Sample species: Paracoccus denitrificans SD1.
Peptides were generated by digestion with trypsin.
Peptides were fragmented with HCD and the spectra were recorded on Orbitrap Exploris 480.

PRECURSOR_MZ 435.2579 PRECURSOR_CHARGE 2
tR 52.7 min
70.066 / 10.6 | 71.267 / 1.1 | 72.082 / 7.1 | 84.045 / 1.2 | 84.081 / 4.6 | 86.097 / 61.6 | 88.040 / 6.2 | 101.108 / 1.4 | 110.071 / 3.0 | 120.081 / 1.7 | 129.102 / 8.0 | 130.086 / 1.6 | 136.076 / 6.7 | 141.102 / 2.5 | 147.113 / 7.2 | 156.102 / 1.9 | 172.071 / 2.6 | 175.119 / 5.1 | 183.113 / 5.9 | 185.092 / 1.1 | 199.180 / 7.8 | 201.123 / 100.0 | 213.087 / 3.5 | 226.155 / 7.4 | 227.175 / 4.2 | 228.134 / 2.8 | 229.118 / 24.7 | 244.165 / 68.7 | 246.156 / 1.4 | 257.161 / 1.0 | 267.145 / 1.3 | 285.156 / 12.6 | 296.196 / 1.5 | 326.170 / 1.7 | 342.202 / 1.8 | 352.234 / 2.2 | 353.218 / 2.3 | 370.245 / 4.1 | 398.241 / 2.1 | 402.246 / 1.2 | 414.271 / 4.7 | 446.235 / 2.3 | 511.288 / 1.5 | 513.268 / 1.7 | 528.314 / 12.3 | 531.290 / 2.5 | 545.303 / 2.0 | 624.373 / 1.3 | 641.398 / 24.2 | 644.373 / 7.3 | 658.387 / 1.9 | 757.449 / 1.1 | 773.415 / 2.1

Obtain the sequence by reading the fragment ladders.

The 2+ precursor ion, m/z 435.2579, has neutral mass 868.501 Da.

Reading from the C-terminal end, the y series starts at water plus a proton (19.018):
y1 147.113: +128.095 = K
y2 244.165: +97.052 = P
y4 414.271: +170.106 = a gap that fits A + V, or G + L/I (order open)
y5 528.314: +114.043 = N
y6 641.398: +113.084 = L/I
Gap from the last y ion to MH+: 228.11 = a gap that fits D + L/I, or E + V, or M + P (order open)

In the b series, reading runs from the N-terminus and begins at a proton (1.007):
b2 229.118: +228.111 = a gap that fits D + L/I, or E + V, or M + P (order open)
b3 342.202: +113.084 = L/I
b5 513.268: +171.066 = a gap that fits G + N (order open)
End of the b ladder to MH+ - H2O: 338.23 = a stretch that the mass alone does not identify

Across the two ladders, b 513.268 to the complement of y 414.271: 57.02 = G
Across the two ladders, b 513.268 to the complement of y 244.165: 113.08 = L/I

That gives [228.111 Da]LNGLPK; these steps do not settle the rest. I and L are not distinguished.

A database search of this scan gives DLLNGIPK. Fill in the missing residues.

DL accounts for the 228.111 gap (calc. 228.111).
Peptide mass: 868.502 Da (calculated).

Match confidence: 99%
Marked peaks: {"70.07": "imm. P", "84.08": "imm. K-NH3", "86.10": "imm. L/I", "88.04": "a1", "101.11": "imm. K", "129.10": "y1-H2O", "130.09": "y1-NH3", "147.11": "y1", "172.07": "internal-NG", "199.18": "internal-LL-CO", "201.12": "a2", "226.16": "y2-H2O", "227.18": "internal-LL", "228.13": "internal-LN", "229.12": "b2", "244.17": "y2", "285.16": "internal-LNG", "342.20": "b3", "398.24": "internal-LLNG", "414.27": "y4", "511.29": "y5-NH3", "513.27": "b5", "528.31": "y5", "624.37": "y6-NH3", "641.40": "y6"}